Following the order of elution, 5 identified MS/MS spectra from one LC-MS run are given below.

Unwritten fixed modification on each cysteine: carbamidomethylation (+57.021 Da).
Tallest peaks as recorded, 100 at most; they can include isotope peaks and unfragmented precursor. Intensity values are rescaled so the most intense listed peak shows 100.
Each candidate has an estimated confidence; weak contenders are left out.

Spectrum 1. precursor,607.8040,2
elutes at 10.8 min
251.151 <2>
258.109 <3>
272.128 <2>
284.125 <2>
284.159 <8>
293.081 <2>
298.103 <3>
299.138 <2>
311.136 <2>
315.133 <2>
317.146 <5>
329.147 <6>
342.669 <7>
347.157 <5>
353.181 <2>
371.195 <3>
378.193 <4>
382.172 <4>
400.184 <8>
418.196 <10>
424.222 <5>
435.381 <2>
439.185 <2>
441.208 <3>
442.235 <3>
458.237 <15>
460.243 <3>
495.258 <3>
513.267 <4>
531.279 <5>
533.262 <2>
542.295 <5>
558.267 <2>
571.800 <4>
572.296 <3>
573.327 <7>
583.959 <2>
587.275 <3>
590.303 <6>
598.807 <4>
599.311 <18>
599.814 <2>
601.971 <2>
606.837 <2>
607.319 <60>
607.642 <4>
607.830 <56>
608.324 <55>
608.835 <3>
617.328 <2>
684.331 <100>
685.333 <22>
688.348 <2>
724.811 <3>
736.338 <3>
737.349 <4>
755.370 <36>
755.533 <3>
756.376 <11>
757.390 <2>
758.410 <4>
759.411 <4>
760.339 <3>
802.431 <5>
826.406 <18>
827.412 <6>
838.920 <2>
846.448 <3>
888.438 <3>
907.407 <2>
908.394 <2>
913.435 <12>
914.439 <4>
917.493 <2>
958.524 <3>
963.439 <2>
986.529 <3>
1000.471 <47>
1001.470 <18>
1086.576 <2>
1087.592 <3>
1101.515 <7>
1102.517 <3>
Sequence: ITSSAAPEPDAR (prob. 0.99)
Theoretical neutral mass: 1213.5939 Da
Precursor error: -0.4 ppm
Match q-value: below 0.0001
Taxon: Myxococcus xanthus
Residues the ladder does not order: P9-R12
Peak annotations:
- 284.13: internal-PDA
- 284.16: b3-H2O
- 317.15: internal-SSAA
- 342.67: y6^2
- 347.16: internal-TSSA
- 371.20: b4-H2O
- 378.19: y7^2
- 439.19: internal-PEPD
- 441.21: y4-NH3
- 442.24: b5-H2O
- 458.24: y4
- 460.24: b5
- 513.27: b6-H2O
- 531.28: b6
- 587.28: y5
- 684.33: y6
- 685.33: y6 M+1
- 755.37: y7
- 756.38: y7 M+1
- 826.41: y8
- 827.41: y8 M+1
- 913.44: y9
- 914.44: y9 M+1
- 1000.47: y10
- 1001.47: y10 M+1
- 1101.52: y11
- 1102.52: y11 M+1

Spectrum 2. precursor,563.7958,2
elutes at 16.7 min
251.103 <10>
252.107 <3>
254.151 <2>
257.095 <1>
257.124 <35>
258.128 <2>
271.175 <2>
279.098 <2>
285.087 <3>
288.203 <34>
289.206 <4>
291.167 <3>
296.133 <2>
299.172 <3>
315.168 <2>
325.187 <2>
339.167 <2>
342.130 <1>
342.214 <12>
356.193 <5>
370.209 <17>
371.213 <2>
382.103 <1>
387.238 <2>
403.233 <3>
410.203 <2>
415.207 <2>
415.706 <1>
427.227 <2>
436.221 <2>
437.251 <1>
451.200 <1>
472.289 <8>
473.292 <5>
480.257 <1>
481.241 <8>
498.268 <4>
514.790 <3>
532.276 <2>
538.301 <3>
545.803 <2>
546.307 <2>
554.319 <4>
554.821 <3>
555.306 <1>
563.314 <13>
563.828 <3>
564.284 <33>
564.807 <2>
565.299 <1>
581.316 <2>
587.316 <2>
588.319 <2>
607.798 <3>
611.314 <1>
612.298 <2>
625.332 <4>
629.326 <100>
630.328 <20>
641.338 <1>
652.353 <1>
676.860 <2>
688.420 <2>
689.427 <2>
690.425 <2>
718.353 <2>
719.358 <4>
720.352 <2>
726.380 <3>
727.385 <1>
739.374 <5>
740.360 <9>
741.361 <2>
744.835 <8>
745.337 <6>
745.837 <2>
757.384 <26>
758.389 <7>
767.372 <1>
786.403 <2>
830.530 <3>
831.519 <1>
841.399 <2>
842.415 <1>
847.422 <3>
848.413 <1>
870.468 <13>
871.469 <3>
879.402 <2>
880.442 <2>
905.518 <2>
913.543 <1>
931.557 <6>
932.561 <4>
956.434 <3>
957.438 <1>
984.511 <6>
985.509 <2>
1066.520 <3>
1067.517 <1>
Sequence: AANLQPEDLR (prob. 0.99)
Theoretical neutral mass: 1125.5778 Da
Precursor error: -0.7 ppm
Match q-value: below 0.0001
Taxon: Myxococcus xanthus
Residues the ladder does not order: L9-R10
Peak annotations:
- 257.12: b3
- 258.13: b3 M+1
- 271.18: y2-NH3
- 288.20: y2
- 289.21: y2 M+1
- 299.17: internal-ANL
- 315.17: y5^2
- 342.13: internal-PED
- 342.21: a4
- 356.19: internal-NLQ
- 370.21: b4
- 371.21: b4 M+1
- 403.23: y3
- 427.23: y7-NH3^2
- 480.26: b5-H2O
- 481.24: b5-NH3
- 498.27: b5
- 532.28: y4
- 611.31: y5-H2O
- 612.30: y5-NH3
- 629.33: y5
- 630.33: y5 M+1
- 739.37: y6-H2O
- 740.36: y6-NH3
- 741.36: y6-NH3 M+1
- 757.38: y6
- 758.39: y6 M+1
- 870.47: y7
- 871.47: y7 M+1
- 984.51: y8
- 985.51: y8 M+1

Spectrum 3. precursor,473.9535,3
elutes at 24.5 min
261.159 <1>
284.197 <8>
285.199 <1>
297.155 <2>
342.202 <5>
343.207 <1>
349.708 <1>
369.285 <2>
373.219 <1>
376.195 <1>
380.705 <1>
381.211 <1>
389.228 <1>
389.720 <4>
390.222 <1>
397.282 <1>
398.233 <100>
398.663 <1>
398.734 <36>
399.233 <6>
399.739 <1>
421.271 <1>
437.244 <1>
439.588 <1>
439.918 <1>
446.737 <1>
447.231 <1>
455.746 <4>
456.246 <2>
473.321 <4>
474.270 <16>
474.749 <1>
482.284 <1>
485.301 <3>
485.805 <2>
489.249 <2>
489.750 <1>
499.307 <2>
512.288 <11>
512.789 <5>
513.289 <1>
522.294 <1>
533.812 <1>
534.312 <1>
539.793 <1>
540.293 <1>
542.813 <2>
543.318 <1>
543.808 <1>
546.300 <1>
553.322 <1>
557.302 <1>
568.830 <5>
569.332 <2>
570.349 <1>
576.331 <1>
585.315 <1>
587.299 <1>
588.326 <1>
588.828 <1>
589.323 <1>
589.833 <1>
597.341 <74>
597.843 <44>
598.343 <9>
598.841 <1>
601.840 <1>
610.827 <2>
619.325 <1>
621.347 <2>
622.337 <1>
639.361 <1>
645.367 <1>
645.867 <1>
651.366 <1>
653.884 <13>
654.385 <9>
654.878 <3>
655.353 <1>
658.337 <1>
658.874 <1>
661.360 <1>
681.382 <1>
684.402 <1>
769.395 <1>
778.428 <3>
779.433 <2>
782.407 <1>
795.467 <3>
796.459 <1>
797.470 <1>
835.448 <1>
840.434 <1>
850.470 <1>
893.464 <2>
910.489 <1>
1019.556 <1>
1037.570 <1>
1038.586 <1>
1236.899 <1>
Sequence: LLGLIDPQAPARR (prob. 0.99)
Theoretical neutral mass: 1418.8358 Da
Precursor error: +2.0 ppm
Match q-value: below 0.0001
Taxon: Myxococcus xanthus
Residues the ladder does not order: P10-R13
Peak annotations:
- 284.20: b3
- 285.20: b3 M+1
- 297.16: internal-PQA
- 342.20: internal-LID
- 343.21: internal-LID M+1
- 349.71: y6^2
- 369.29: a4
- 389.72: y7-NH3^2
- 390.22: y7-NH3^2 M+1
- 397.28: b4
- 398.23: y7^2
- 398.73: y7^2 M+1
- 399.23: y7^2 M+2
- 399.74: y7^2 M+3
- 446.74: y8-H2O^2
- 447.23: y8-NH3^2
- 455.75: y8^2
- 456.25: y8^2 M+1
- 482.28: y4-NH3
- 499.31: y4
- 512.29: y9^2
- 512.79: y9^2 M+1
- 513.29: y9^2 M+2
- 553.32: y5-NH3
- 568.83: y10^2
- 569.33: y10^2 M+1
- 570.35: y5
- 588.83: y11-NH3^2
- 597.34: y11^2
- 597.84: y11^2 M+1
- 598.34: y11^2 M+2
- 598.84: y11^2 M+3
- 621.35: internal-PQAPAR
- 645.37: y12-NH3^2
- 645.87: y12-NH3^2 M+1
- 653.88: y12^2
- 654.39: y12^2 M+1
- 681.38: y6-NH3
- 778.43: y7-NH3
- 779.43: y7-NH3 M+1
- 893.46: y8-NH3
- 910.49: y8

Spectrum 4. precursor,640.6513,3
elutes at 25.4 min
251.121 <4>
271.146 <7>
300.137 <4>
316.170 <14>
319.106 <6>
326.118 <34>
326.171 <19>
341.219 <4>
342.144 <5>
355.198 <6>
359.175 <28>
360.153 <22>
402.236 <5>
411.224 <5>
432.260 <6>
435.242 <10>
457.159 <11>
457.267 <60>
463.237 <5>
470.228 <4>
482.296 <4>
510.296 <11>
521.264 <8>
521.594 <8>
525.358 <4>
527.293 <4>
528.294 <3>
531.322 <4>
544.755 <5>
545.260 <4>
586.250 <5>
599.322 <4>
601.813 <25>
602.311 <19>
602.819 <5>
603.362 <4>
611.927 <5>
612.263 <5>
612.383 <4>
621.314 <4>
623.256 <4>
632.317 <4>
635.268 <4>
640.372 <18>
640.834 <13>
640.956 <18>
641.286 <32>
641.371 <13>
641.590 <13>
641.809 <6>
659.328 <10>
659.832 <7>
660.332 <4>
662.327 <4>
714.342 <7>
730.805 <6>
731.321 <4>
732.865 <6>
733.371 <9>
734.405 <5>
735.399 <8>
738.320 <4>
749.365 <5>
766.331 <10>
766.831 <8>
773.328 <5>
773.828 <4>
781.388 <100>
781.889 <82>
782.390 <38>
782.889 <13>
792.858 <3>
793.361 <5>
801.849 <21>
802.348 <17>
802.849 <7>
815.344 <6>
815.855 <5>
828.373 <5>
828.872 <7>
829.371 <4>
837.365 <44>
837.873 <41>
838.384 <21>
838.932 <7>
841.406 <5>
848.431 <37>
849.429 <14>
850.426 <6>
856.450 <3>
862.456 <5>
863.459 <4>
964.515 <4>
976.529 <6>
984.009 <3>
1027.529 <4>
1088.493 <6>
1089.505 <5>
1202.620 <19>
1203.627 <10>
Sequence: NMIPFDPEKPMTTSGVR (prob. 0.99)
Theoretical neutral mass: 1918.9281 Da
Precursor error: +2.1 ppm
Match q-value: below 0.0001
Taxon: Myxococcus xanthus
Residues the ladder does not order: N1-I3, P7-E8, P10-R17
Peak annotations:
- 355.20: internal-PEK
- 359.18: b3
- 470.23: internal-DPEK
- 521.26: y14^3
- 521.59: y14^3 M+1
- 586.25: internal-PFDPE
- 601.81: y11^2
- 602.31: y11^2 M+1
- 659.33: y12^2
- 659.83: y12^2 M+1
- 660.33: y12^2 M+2
- 714.34: internal-PFDPEK
- 732.87: y13^2
- 733.37: y7-H2O
- 781.39: y14^2
- 781.89: y14^2 M+1
- 782.39: y14^2 M+2
- 782.89: y14^2 M+3
- 848.43: y8
- 849.43: y8 M+1
- 850.43: y8 M+2
- 976.53: y9
- 1202.62: y11
- 1203.63: y11 M+1

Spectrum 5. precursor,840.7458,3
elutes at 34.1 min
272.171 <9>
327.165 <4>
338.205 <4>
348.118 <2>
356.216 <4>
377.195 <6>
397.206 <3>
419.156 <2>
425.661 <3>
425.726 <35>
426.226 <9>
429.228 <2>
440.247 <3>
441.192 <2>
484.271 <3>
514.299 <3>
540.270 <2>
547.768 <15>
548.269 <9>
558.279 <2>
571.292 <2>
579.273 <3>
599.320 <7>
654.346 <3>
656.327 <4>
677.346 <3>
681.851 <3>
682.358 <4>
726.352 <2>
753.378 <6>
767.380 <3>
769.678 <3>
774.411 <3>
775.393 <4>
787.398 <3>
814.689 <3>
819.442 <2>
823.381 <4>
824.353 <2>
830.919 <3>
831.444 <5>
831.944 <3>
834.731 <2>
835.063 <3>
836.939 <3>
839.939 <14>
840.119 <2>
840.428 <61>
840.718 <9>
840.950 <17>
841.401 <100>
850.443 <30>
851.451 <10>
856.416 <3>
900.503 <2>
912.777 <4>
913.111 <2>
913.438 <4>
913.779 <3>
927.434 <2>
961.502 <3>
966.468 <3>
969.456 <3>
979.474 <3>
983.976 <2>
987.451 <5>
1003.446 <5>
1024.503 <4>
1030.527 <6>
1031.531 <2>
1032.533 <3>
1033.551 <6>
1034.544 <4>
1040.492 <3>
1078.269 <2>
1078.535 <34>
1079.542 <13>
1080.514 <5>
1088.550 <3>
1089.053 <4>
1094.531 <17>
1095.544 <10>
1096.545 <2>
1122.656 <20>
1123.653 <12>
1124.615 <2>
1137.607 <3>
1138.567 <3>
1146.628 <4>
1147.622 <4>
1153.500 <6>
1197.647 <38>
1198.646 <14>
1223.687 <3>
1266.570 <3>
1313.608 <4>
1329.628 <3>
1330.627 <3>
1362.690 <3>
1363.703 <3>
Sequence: SAMPALDLGMPSAAIPM(+15.99)PPPSAEPR (prob. 0.90)
Theoretical neutral mass: 2519.2222 Da
Precursor error: -2.6 ppm
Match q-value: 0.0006
Taxon: Myxococcus xanthus
Residues the ladder does not order: S1-L6, D7-G9, P11-A14, P16-M17, P20-E23, P24-R25
Peak annotations:
- 272.17: y2
- 327.17: internal-PSAA
- 377.20: y7^2
- 397.21: internal-PALD
- 425.73: y8^2
- 426.23: y8^2 M+1
- 440.25: internal-PSAAI
- 547.77: y10^2
- 548.27: y10^2 M+1
- 571.29: b6
- 579.27: internal-PPPSAE
- 656.33: y6
- 753.38: y7
- 767.38: y15^2
- 850.44: y8
- 851.45: y8 M+1
- 856.42: b9
- 966.47: y19-H2O^2
- 969.46: b10-H2O
- 979.47: y9-H2O
- 987.45: b10
- 1030.53: y10-CH4SO
- 1031.53: y10-CH4SO M+1
- 1094.53: y10
- 1313.61: b14

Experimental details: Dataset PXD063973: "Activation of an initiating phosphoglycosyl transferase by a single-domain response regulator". The sample originates from Myxococcus xanthus DK 1622. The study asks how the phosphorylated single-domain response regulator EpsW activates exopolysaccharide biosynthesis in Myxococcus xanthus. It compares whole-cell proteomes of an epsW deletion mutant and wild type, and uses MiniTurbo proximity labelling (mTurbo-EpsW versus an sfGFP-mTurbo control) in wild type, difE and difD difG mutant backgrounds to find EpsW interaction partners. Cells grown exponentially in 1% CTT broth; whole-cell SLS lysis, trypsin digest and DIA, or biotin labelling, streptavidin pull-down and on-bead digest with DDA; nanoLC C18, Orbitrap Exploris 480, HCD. Conditions of this sample: strain: DK1622 background; material: cells. Protein digestion was performed with trypsin. The instrument in this experiment was Orbitrap Exploris 480; ions were fragmented by HCD.